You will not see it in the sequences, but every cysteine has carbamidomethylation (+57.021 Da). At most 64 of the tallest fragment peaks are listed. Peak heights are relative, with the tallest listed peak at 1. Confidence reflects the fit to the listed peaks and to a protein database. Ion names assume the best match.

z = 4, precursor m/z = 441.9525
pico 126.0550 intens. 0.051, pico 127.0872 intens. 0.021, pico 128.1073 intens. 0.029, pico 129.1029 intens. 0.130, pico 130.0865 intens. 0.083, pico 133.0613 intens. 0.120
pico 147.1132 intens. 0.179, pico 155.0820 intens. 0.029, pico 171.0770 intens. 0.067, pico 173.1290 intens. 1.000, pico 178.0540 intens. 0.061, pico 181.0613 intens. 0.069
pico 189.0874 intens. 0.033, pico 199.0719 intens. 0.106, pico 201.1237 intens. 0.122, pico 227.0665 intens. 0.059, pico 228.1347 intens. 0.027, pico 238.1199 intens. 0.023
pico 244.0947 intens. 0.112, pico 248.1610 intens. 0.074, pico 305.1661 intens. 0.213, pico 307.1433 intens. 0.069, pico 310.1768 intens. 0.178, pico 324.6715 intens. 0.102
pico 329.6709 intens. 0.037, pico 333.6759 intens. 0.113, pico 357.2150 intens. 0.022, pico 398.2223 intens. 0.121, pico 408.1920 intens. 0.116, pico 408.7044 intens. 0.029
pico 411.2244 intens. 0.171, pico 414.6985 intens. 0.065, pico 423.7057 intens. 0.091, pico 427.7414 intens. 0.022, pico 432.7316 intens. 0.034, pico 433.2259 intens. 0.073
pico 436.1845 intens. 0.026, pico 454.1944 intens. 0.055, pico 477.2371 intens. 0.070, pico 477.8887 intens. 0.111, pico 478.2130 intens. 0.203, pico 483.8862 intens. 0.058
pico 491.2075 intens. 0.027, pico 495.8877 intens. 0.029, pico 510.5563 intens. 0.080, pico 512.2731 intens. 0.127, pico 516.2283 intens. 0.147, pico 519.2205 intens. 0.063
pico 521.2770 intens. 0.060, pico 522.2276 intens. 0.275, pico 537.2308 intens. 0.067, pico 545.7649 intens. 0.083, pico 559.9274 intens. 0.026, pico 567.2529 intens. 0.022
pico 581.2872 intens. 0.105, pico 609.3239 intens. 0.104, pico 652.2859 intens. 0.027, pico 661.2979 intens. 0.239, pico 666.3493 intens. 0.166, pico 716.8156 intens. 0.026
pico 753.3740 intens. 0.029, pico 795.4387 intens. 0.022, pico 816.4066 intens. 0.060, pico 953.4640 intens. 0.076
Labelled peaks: 147.1132 -> y1 +K, 307.1433 -> y2 +C, 408.1920 -> y3 +T, 521.2770 -> y4 +I, 329.6709 -> y5^2 +H, 816.4066 -> y7 +GT, 408.7044 -> y7^2, 953.4640 -> y8 +H, 477.2371 -> y8^2, 545.7649 -> y9^2 +H, 581.2872 -> y10^2 +A, 661.2979 -> y11^2 +C, 483.8862 -> y12^3 +Q, 522.2276 -> y13^3 +D, 559.9274 -> y14^3 +L, 201.1237 -> b2 +SL, 129.1029 -> y1-18, 130.0865 -> y1-17, 652.2859 -> y11-18^2, 716.8156 -> y12-17^2, 173.1290 -> a2, 244.0947 -> internal-DQ
What it could be: {"SLDQCAHHGTHITCK": "high"}
PTMs: only the fixed ones
Formula: C71H113N25O24S2
Monoisotopic mass: 1763.7832 Da
Share of listed intensity explained: 48%
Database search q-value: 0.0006
Protein's organism: Homo sapiens
Measured neutral mass: 1763.781 Da
Residues the ladder does not order: G9-T10

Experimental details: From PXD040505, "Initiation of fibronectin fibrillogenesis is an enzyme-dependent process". The sample material stems from Homo sapiens. Digested with trypsin. Dissociation method: HCD.